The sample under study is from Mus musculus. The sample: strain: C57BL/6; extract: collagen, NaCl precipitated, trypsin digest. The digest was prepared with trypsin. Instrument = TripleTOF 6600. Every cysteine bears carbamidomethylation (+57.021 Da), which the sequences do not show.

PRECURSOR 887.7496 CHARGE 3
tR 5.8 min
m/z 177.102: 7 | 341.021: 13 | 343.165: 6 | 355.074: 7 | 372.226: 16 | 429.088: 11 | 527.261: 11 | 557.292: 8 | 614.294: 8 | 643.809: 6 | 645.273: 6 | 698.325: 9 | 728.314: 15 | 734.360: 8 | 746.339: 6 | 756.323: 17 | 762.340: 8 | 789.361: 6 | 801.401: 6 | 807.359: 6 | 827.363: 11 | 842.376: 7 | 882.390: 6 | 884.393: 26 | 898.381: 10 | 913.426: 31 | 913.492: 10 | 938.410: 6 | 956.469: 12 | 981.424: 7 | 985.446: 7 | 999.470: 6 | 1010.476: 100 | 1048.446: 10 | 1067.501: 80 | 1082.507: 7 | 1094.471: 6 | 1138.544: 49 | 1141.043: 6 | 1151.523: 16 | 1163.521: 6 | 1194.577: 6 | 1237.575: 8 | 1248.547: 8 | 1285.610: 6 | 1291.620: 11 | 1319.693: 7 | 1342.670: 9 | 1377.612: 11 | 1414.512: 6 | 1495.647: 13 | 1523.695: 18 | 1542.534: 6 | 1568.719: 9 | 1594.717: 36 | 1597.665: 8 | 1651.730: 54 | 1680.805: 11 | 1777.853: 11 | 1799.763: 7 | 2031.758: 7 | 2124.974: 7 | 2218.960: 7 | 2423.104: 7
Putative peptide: GAP(+15.99)GDRGEAGPP(+15.99)GPAGFAGPP(+15.99)GADGQPGAK (40%)
Observed mass: 2660.227 Da
Labelled peaks: 372.23: y4, 557.29: y6, 698.33: y16-H2O++, 756.32: b8, 762.34: b17++, 789.36: b18-NH3++, 827.36: b9, 884.39: b10, 913.43: y10, 981.42: b11, 1010.48: y11, 1067.50: y12, 1094.47: b12, 1138.54: y13, 1151.52: b13, 1248.55: b14, 1285.61: y14, 1523.70: b17, 1594.72: b18, 1651.73: b19, 1680.81: y19, 1777.85: y20